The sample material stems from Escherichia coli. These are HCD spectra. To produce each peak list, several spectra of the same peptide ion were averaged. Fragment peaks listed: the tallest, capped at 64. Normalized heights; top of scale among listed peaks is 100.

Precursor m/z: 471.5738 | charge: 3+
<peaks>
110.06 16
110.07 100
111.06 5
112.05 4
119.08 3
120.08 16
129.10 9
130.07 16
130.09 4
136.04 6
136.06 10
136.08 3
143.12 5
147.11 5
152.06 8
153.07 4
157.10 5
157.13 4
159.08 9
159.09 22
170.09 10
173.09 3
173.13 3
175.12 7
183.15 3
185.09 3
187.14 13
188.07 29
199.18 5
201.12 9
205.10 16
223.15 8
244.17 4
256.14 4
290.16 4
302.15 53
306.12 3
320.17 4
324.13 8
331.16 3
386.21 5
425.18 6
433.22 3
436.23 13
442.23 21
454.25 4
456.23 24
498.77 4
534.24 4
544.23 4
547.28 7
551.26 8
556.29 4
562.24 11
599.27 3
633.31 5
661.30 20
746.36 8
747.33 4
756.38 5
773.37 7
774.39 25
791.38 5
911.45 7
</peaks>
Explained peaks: 205.10 [y1 +W] | 302.15 [y2 +P] | 433.22 [y11^3+] | 324.13 [b3 +DAH] | 425.18 [b4 +T] | 562.24 [b5 +H] | 661.30 [b6 +V] | 331.16 [b6^2+] | 774.39 [b7 +L] | 911.45 [b8 +H] | 456.23 [b8^2+] | 556.29 [b10^2+ +IS] | 306.12 [b3-H2O] | 544.23 [b5-H2O] | 756.38 [b7-H2O] | 547.28 [b10-H2O^2+] | 159.08 [a2] | 534.24 [a5] | 633.31 [a6] | 157.10 [int. SP-CO] | 173.13 [int. IS-CO] | 185.09 [int. SP] | 201.12 [int. IS] | 110.07 [immonium H] | 159.09 [immonium W]
Hits: {"DAHTHVLHISPW": 0.99}
Mods: none; Calculated mass: 1411.6997 Da; Matched intensity: 55%; Bonds covered: 9 of 11; Source protein: Phage T7 exclusion protein (pifA, P96329); Protein positions: 75-86; Taxon: Escherichia coli; Stretches of unproven order: A2-H3, I9-S10